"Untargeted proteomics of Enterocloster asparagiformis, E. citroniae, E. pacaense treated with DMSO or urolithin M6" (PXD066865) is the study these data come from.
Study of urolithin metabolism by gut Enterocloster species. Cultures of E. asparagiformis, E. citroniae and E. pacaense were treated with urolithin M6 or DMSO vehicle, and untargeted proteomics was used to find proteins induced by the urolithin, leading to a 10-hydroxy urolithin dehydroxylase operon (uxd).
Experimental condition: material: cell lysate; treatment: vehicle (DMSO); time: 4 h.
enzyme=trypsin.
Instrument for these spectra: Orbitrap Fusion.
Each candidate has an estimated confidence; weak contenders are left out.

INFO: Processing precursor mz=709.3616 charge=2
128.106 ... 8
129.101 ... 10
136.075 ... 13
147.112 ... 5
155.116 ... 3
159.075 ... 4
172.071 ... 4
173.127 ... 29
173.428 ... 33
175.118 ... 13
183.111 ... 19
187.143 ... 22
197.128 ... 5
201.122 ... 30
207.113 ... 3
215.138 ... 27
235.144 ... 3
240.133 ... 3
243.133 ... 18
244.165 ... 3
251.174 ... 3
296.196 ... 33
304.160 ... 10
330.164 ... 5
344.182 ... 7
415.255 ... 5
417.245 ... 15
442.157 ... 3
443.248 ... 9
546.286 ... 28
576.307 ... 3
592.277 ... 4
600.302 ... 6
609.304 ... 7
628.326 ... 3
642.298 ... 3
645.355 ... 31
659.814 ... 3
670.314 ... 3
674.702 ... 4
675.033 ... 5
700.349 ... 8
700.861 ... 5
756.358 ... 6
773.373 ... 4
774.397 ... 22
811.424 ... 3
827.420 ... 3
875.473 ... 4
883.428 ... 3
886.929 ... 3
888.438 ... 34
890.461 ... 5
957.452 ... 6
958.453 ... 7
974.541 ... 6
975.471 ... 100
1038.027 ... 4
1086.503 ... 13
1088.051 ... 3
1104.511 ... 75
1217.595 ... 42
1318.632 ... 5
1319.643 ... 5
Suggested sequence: VTLESNEVELER - 99%
Elemental formula: C59H100N16O24; Matched intensity: 79%; Bonds covered: 11 of 11; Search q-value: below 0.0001; Protein's organism: [Clostridium] asparagiforme; Order taken from the database: none
Peak labels: y1 175.118; y2 304.160; y3 417.245; y4 546.286; y5 645.355; y6 774.397; y7 888.438; y8 975.471; y9 1104.511; y10 1217.595; y10(2+) 609.304; y11 1318.632; b2 201.122; b4 443.248; y5-NH3 628.326; y8-H2O 957.452; y8-NH3 958.453; y9-H2O 1086.503; y10-H2O(2+) 600.302; b2-H2O 183.111; b3-H2O 296.196; a2 173.127; a4 415.255; p-H2O(2+) 700.349; int TL-CO 187.143; int TL-H2O 197.128; int TL 215.138; int LE 243.133; int LES 330.164; int TLE 344.182; y11+i 1319.643